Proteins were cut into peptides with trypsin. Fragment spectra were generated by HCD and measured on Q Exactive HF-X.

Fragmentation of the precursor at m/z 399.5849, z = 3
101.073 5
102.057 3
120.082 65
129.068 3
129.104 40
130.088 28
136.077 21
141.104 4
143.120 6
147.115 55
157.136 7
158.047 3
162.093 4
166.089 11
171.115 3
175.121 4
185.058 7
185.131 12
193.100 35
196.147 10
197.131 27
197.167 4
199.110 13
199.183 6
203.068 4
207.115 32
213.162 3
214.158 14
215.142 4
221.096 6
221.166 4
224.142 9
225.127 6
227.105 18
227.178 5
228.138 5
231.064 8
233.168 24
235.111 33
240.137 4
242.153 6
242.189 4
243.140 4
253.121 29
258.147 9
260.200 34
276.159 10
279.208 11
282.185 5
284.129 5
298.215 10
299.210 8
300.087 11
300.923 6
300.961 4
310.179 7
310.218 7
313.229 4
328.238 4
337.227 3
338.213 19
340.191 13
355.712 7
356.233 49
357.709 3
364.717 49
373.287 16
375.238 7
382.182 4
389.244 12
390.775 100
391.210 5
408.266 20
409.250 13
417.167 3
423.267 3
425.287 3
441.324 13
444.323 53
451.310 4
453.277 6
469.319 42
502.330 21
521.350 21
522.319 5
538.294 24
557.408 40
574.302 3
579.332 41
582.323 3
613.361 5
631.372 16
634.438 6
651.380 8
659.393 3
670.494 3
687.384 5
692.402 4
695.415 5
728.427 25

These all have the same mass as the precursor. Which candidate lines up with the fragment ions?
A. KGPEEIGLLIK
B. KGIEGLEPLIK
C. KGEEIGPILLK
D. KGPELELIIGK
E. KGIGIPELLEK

Answer: E
Ion matches (b and y): 3 for A, 5 for B, 3 for C, 1 for D and 11 for E.

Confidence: 0.99
Identified fragments:
ion	m/z
y1	147.115
b4	356.233
y6++	364.717
b5	469.319
y1-H2O	129.104
y1-NH3	130.088
y6	728.427
y4	502.330
y5	631.372
int(IPE)	340.191
a5	441.324
y3	389.244
y2	276.159
y2-H2O	258.147
b3	299.210
y6-H2O++	355.712
int(IPEL)	453.277
y5-H2O	613.361
b7	695.415
b3-NH3	282.185
int(GIG)	228.138
b3-H2O++	141.104
b5-H2O	451.310
a4	328.238
int(PELLE)	582.323
imm(E)	102.057